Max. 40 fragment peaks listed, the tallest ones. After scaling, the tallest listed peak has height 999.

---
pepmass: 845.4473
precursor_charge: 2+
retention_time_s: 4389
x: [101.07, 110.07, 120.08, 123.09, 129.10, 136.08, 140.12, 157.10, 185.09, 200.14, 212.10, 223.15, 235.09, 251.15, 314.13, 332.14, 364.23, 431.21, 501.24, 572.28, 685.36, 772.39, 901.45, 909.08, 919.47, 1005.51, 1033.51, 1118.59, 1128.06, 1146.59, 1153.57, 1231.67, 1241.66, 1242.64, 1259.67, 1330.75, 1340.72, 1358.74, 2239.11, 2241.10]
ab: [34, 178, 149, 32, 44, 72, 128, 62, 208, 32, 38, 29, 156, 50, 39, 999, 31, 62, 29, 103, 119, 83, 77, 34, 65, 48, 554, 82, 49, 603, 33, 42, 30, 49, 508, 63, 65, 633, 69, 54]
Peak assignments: {"Imm-H": 110.07, "Imm-F": 120.08, "Imm-Y": 136.08, "internal-PS-CO": 157.10, "internal-PS": 185.09, "y2+": 235.09, "y3-H2O+": 314.13, "y3+": 332.14, "y4+": 431.21, "b4+": 501.24, "b5+": 572.28, "b6+": 685.36, "b7+": 772.39, "b8-H2O+": 901.45, "b8+": 919.47, "y9+": 1005.51, "b9+": 1033.51, "y10+": 1118.59, "b10+": 1146.59, "b11-H2O+": 1241.66, "b11-NH3+": 1242.64, "b11+": 1259.67, "a12+": 1330.75, "b12-H2O+": 1340.72, "b12+": 1358.74}
Peptide call: ISHYALSFNLLVPSE (confidence 0.99)
Molecular formula: C79H120N18O23 | Theoretical neutral mass: 1688.8774 Da | Precursor mass error: +1.6 ppm | Cleavages seen: 10 of 14 | Protein: Tyrosine-protein kinase RYK (RYK, F1MGI6) | Location: 90-104 | Taxon: Bos taurus | Measured neutral mass: 1688.880 Da | Stretches of unproven order: I1-Y4, S14-E15

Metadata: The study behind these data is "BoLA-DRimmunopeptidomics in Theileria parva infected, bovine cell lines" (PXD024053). organism=Bos taurus. Immunopeptidomics of Theileria parva-infected bovine lymphocyte cell lines with defined BoLA genotypes, to identify parasite peptides presented by BoLA-I and BoLA-DR as candidate T-cell antigens. These runs hold BoLA-DR (ILA-21) eluted peptides from individual cell lines, split into pooled odd and even HPLC fractions. Data were acquired on peptides that had not been treated with a protease.